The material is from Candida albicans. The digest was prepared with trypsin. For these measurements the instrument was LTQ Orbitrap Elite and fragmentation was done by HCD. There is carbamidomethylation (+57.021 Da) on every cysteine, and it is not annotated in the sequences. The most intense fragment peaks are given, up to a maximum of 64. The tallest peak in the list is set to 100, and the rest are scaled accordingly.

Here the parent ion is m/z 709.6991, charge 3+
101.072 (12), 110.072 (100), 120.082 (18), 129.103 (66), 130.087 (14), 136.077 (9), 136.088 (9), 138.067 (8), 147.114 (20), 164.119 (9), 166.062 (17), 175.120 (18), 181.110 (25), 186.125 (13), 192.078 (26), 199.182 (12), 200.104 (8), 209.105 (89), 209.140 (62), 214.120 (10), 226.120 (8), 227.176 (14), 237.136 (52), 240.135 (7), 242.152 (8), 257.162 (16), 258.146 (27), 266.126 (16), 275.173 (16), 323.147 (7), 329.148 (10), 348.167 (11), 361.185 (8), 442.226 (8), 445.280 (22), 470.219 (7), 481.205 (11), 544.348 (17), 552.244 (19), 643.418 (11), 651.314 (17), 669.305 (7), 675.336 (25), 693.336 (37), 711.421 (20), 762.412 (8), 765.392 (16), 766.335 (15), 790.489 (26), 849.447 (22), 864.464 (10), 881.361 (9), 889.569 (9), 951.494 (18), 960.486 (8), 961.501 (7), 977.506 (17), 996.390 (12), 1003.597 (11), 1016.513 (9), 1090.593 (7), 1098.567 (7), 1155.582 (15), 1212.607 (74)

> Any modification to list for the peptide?
Yes. Mods: deamidation on N8.

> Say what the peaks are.
immonium Q 101.072; immonium H 110.072; immonium F 120.082; y1-H2O 129.103; y1-NH3 130.087; y1 147.114; a2 209.140; b2 237.136; y2-H2O 257.162; y2-NH3 258.146; y2 275.173; b3-H2O 348.167; y4 445.280; b4 481.205; y5 544.348; b5 552.244; y6 643.418; b6 651.314; b12(2+) 669.305; b7 766.335; y7 790.489; b8 881.361; b9 996.390; y9 1003.597

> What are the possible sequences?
{"HVEDAVDN(deam)DKNVFVVGIQK": "98%"}

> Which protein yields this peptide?
37 kDa cell surface protein (CSP37, P53707), residues 95 to 113; it is shared, with other genes numbering 1.